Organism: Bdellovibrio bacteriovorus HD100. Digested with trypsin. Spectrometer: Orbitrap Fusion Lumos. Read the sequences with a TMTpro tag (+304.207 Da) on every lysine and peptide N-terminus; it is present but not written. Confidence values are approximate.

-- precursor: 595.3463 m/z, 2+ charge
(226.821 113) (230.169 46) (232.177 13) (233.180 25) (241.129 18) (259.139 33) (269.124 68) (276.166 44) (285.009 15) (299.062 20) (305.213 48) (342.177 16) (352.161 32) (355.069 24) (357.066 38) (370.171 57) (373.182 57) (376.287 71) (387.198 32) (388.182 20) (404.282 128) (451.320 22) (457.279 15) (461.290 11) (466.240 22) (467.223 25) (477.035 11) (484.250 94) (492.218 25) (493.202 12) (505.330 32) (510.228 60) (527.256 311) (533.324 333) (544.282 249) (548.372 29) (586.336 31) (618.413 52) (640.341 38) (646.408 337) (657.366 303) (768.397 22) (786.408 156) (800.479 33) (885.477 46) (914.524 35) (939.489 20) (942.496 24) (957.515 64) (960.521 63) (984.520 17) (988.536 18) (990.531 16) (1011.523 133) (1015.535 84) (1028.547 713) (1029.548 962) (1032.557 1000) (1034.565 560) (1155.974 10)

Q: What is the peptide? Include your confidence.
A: VEIPGNTR
Reliability: 0.99
Alternatives: none found

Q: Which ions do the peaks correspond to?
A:
259.139,y2-NH3+
269.124,int. PGN
276.166,y2+
305.213,whole tag
370.171,int. PGNT
373.182,y3-NH3+
376.287,a1+
404.282,b1+
505.330,a2+
527.256,y5-NH3+
533.324,b2+
544.282,y5+
586.336,precursor-H2O++
618.413,a3+
640.341,y6-NH3+
646.408,b3+
657.366,y6+
768.397,y7-H2O+
786.408,y7+
800.479,b5+
914.524,b6+

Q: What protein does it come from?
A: Cupin type-2 domain-containing protein (Bd0870, Q6MPI3), residues 74 to 81.

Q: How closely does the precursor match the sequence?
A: The mass error is -0.6 ppm, as the calculated m/z is 595.3466.

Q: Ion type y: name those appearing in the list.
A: y2, y5, y6 and y7.